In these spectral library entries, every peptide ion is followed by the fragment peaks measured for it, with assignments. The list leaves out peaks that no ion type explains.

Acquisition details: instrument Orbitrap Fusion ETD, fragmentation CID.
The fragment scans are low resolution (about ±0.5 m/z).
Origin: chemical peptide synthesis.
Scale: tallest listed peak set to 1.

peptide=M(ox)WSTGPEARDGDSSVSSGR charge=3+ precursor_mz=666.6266
306.05(0.115) <a2>
334.11(0.184) <b2>
406.18(0.054) <y4>
421.12(0.053) <b3>
505.33(0.043) <y5>
603.03(0.043) <b11++>
648.28(0.104) <a6>
658.35(0.092) <b6-H2O>
679.26(0.055) <y7>
710.47(0.164) <y14++>
739.03(0.285) <y15++>
789.31(0.237) <y16++>
824.07(0.174) <y17-H2O++>
833.05(1.000) <y17++>
851.44(0.050) <y9>
926.12(0.088) <y18++>
Estimated confidence: near certain, 99%